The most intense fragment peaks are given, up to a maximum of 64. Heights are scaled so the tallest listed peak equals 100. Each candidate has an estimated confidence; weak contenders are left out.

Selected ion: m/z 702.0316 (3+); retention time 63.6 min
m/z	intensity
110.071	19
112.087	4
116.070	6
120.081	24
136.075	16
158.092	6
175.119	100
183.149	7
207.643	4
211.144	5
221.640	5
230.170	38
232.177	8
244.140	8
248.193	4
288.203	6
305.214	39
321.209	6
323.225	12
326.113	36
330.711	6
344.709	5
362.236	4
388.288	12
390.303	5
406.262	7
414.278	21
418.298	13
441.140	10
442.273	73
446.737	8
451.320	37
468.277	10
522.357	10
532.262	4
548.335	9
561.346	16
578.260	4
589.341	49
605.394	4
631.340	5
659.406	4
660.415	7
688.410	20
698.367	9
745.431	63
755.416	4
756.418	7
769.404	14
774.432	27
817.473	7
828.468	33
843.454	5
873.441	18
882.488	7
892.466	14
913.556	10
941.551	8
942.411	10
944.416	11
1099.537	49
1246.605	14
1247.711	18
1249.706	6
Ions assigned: y1 = 175.119 | b1 = 442.273 | b4 = 745.431 | y6 = 1099.537 | b2 = 589.341 | intact tag = 305.214 | y2 = 326.113 | b5-CH4SO = 828.468 | internal PEK(tmtpro)D = 774.432 | immonium F = 120.081 | a1 = 414.278 | b3 = 688.410 | immonium H = 110.071 | y4 = 873.441 | a2 = 561.346 | b5 = 892.466 | y3 = 441.140 | internal K(tmtpro)D = 548.335 | b6-CH4SO = 941.551 | b5++ = 446.737 | a3 = 660.415 | internal LP-CO = 183.149 | y1-NH3 = 158.092 | b1++ = 221.640 | internal LP = 211.144 | b3++ = 344.709 | immonium R-NH3 = 112.087 | internal PEK(tmtpro) = 659.406
Ranking: {"(tmtpro)-HFVGM(ox)LPEK(tmtpro)DC(triox)R": "90%"}
PTMs: a TMTpro tag on the N-terminus, oxidation on M5, a TMTpro tag on K9 and trioxidation on C11
Molecular formula: C78[13C]14H148N20[15N]4O27S2
Mass error: -0.4 ppm
Backbone bonds with an ion: 10 of 11
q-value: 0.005
Order not shown by the fragments: P7-E8

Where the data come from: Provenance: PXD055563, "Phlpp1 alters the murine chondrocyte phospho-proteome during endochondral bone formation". Sample organism: Mus musculus. Sample details: material: chondrocytes; extract: total protein (unenriched); fraction: 06. Protease used: trypsin. Spectra from Orbitrap Fusion Lumos.